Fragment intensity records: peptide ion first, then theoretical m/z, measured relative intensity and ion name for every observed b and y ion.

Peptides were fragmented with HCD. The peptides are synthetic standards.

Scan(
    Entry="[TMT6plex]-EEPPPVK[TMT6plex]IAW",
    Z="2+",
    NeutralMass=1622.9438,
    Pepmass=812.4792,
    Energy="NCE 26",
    mz=np.array([276.134, 359.213, 488.255, 520.329, 568.855, 585.308, 618.374, 674.916, 710.434, 746.476, 878.482, 942.597, 1039.650, 1136.703, 1265.745]),
    abundance=np.array([2, 20, 100, 4, 14, 8, 23, 37, 58, 6, 5, 7, 14, 93, 9]),
    ion=["y2", "b1", "b2", "y7++", "y8++", "b3", "b7++", "b8++", "b9++", "y4", "b6", "y6", "y7", "y8", "y9"]
)

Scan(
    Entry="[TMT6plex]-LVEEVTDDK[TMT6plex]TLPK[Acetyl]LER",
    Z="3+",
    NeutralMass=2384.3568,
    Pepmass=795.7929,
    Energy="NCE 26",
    mz=np.array([175.119, 304.162, 343.254, 417.246, 442.323, 571.365, 628.400, 684.404, 685.914, 700.408, 743.427, 744.422, 793.951, 794.945, 799.476, 843.485, 851.487, 900.524, 908.007, 972.528, 985.067, 1015.551, 1022.062, 1041.609, 1106.130, 1130.578]),
    abundance=np.array([27, 2, 24, 2, 13, 7, 100, 12, 68, 9, 6, 11, 4, 11, 4, 7, 18, 2, 5, 5, 3, 15, 8, 2, 8, 14]),
    ion=["y1", "y2", "b1", "y3", "b2", "b3", "y8++", "y5", "y9++", "b4", "y10++", "b9++", "y11++", "b10++", "b5", "y12++", "b11++", "b6", "y13++", "y14++", "b13++", "b7", "y15++", "b14++", "b15++", "b8"]
)

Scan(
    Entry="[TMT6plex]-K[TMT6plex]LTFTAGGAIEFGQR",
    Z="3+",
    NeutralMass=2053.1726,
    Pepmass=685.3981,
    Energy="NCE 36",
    mz=np.array([175.119, 294.218, 303.178, 350.760, 360.199, 401.284, 474.818, 507.267, 525.342, 560.860, 587.428, 589.371, 617.882, 636.310, 653.400, 700.512, 709.942, 749.394, 774.464, 801.560, 820.431, 847.998, 876.508, 877.453, 934.474, 940.538, 1005.511, 1049.676, 1106.559, 1120.713, 1253.627, 1305.793, 1354.675]),
    abundance=np.array([49, 35, 4, 37, 13, 100, 54, 54, 61, 28, 10, 24, 62, 20, 71, 4, 17, 10, 18, 5, 5, 1, 2, 10, 31, 4, 22, 2, 16, 1, 5, 2, 2]),
    ion=["y1", "b1++", "y2", "b2++", "y3", "b3++", "b4++", "y4", "b5++", "b6++", "b1", "b7++", "b8++", "y5", "b9++", "b2", "b10++", "y6", "b11++", "b3", "y7", "b12++", "b13++", "y8", "y9", "b14++", "y10", "b5", "y11", "b6", "y12", "b9", "y13"]
)

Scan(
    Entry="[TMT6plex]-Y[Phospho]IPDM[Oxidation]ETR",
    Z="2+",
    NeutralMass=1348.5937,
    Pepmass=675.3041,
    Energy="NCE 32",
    mz=np.array([175.119, 276.167, 405.209, 473.200, 552.245, 586.284, 683.337, 764.324, 798.364, 877.408, 945.399, 1074.442, 1175.489]),
    abundance=np.array([33, 100, 12, 33, 51, 48, 3, 11, 87, 4, 4, 10, 3]),
    ion=["y1", "y2", "y3", "b1", "y4", "b2", "b3", "y6", "b4", "y7", "b5", "b6", "b7"]
)

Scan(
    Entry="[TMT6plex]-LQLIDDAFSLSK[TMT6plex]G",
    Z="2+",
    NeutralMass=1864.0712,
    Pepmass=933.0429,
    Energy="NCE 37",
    mz=np.array([343.254, 433.297, 471.313, 520.329, 584.397, 633.413, 697.481, 720.445, 812.508, 867.514, 927.535, 938.551, 998.572, 1053.578, 1145.640, 1168.605, 1232.672, 1281.689, 1432.788]),
    abundance=np.array([92, 29, 100, 44, 54, 16, 19, 25, 25, 14, 37, 27, 12, 19, 4, 10, 6, 5, 4]),
    ion=["b1", "y2", "b2", "y3", "b3", "y4", "b4", "y5", "b5", "y6", "b6", "y7", "b7", "y8", "b8", "y9", "b9", "y10", "b11"]
)

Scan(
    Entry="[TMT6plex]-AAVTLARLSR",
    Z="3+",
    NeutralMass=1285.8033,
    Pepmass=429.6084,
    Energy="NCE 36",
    mz=np.array([175.119, 262.151, 266.172, 301.207, 301.690, 358.232, 372.244, 375.235, 408.756, 456.795, 458.290, 471.313, 493.809, 513.337, 531.336, 556.853, 572.361, 602.373, 685.445, 715.457, 756.482, 816.505, 915.573, 986.611]),
    abundance=np.array([55, 17, 3, 23, 7, 6, 98, 38, 7, 19, 11, 100, 31, 4, 2, 20, 82, 5, 16, 4, 15, 9, 3, 2]),
    ion=["y1", "y2", "y4++", "b1", "y5++", "y6++", "b2", "y3", "y7++", "b7++", "y8++", "b3", "y9++", "b8++", "y4", "b9++", "b4", "y5", "b5", "y6", "b6", "y7", "y8", "y9"]
)

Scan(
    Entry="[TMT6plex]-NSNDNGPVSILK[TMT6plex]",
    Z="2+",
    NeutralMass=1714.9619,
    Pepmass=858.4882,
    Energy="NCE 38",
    mz=np.array([344.213, 376.276, 431.245, 489.360, 545.288, 602.444, 660.315, 689.476, 774.358, 788.544, 831.379, 885.597, 928.432, 942.619, 1027.501, 1056.661, 1114.533, 1171.688, 1227.617, 1285.731, 1340.701, 1372.763]),
    abundance=np.array([43, 100, 21, 67, 18, 24, 93, 47, 31, 4, 35, 18, 6, 24, 18, 25, 16, 6, 12, 4, 10, 5]),
    ion=["b1", "y1", "b2", "y2", "b3", "y3", "b4", "y4", "b5", "y5", "b6", "y6", "b7", "y7", "b8", "y8", "b9", "y9", "b10", "y10", "b11", "y11"]
)

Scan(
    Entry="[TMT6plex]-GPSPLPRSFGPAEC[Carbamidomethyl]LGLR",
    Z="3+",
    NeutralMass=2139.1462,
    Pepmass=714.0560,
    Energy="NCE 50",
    mz=np.array([175.119, 287.192, 288.203, 345.224, 384.244, 458.239, 458.309, 467.787, 471.276, 511.303, 568.329, 584.837, 613.348, 618.339, 661.875, 681.413, 697.393, 730.377, 747.382, 761.914, 818.419, 898.472, 915.472, 927.488, 972.493, 1119.562, 1206.594, 1225.689]),
    abundance=np.array([66, 45, 7, 8, 6, 2, 9, 4, 100, 2, 4, 2, 18, 17, 3, 30, 5, 2, 7, 5, 8, 2, 9, 2, 13, 6, 9, 1]),
    ion=["y1", "b1", "y2", "y3", "b2", "y8++", "y4", "b7++", "b3", "b8++", "b4", "b9++", "b10++", "y5", "b11++", "b5", "b12++", "y13++", "y6", "b13++", "y7", "b15++", "y8", "y17++", "y9", "y10", "y11", "b10"]
)

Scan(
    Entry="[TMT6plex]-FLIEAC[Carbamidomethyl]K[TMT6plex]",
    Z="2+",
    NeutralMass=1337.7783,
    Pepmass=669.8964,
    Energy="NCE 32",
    mz=np.array([376.276, 377.239, 490.323, 536.306, 603.407, 607.344, 732.449, 736.386, 803.486, 849.470, 962.554]),
    abundance=np.array([29, 99, 93, 42, 72, 79, 70, 100, 34, 90, 90]),
    ion=["y1", "b1", "b2", "y2", "b3", "y3", "b4", "y4", "b5", "y5", "y6"]
)

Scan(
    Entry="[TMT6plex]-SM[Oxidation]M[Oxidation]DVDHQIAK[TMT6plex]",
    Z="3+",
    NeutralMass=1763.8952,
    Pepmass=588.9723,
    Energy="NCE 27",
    mz=np.array([224.160, 344.731, 376.276, 413.261, 447.313, 470.774, 520.309, 539.231, 560.397, 603.260, 659.802, 688.456, 695.321, 726.300, 940.395, 1077.454]),
    abundance=np.array([4, 4, 19, 39, 76, 9, 31, 34, 74, 100, 44, 39, 14, 17, 22, 5]),
    ion=["y2++", "y4++", "y1", "y5++", "y2", "y6++", "y7++", "b7++", "y3", "b8++", "b9++", "y4", "b10++", "b4", "b6", "b7"]
)

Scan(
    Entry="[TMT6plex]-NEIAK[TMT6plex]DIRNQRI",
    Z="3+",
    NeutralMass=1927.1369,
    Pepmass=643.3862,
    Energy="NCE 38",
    mz=np.array([288.203, 343.706, 344.213, 400.248, 416.262, 457.762, 473.256, 507.821, 530.305, 565.335, 586.340, 621.877, 657.377, 671.909, 686.406, 699.927, 728.451, 756.949, 792.973, 799.490, 820.978, 1014.635, 1129.662]),
    abundance=np.array([2, 52, 18, 100, 3, 2, 11, 2, 8, 55, 19, 3, 3, 4, 5, 2, 7, 2, 3, 15, 12, 2, 32]),
    ion=["y2", "y5++", "b1", "y6++", "y3", "y7++", "b2", "b5++", "y4", "b6++", "b3", "b7++", "b4", "y9++", "y5", "b8++", "y10++", "b9++", "y11++", "y6", "b10++", "b5", "b6"]
)

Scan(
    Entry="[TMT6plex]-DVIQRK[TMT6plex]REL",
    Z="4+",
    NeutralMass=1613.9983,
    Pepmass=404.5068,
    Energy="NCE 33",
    mz=np.array([345.197, 387.755, 391.254, 424.277, 444.266, 452.294, 557.350]),
    abundance=np.array([100, 6, 6, 88, 94, 6, 12]),
    ion=["b1", "y4++", "y7+++", "y8+++", "b2", "b7+++", "b3"]
)